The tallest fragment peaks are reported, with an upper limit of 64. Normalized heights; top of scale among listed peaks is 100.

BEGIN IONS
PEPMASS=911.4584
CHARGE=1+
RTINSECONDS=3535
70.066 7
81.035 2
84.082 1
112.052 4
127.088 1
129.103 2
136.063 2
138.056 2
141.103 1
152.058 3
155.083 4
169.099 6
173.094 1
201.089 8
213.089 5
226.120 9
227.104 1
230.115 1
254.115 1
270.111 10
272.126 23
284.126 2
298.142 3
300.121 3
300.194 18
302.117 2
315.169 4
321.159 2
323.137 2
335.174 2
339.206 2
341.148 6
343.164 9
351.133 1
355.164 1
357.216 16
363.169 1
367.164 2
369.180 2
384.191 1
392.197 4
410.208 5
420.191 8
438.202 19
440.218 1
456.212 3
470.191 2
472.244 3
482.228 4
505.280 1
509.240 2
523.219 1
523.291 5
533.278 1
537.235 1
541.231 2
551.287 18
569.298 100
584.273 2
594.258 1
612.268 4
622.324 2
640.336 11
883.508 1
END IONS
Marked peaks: 300.194 y3, 357.216 y4, 472.244 y5, 569.298 y6, 640.336 y7, 201.089 b2, 272.126 b3, 343.164 b4, 440.218 b5, 612.268 b7, 339.206 y4-H2O, 551.287 y6-H2O, 622.324 y7-H2O, 537.235 b6-H2O, 594.258 b7-H2O, 173.094 a2, 315.169 a4, 584.273 a7, 127.088 int. GP-CO, 141.103 int. AP-CO, 155.083 int. GP, 169.099 int. AP, 213.089 int. PD, 226.120 int. GPA, 270.111 int. PDG, 284.126 int. APD, 341.148 int. APDG, 355.164 int. AAPD, 367.164 int. PDGP, 369.180 int. EAAP, 438.202 int. PDGPA, 70.066 immonium P
ID: AEAAPDGPAL (0.99)
Mods: none
Formula: C39H62N10O15
Precursor mass error: +12.6 ppm
Intensity explained: 79%
Backbone bonds with an ion: 6 of 9
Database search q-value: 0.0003
Organism: Homo sapiens

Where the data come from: Sample: Homo sapiens. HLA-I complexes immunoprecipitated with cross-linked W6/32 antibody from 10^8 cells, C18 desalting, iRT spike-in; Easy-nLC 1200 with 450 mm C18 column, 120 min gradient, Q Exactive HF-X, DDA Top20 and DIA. Sample conditions: strain: HAP1; material: cultured cells; extract: HLA class I immunopeptides (W6/32 immunoprecipitation). No protease was added before measurement. The fragmentation method was HCD.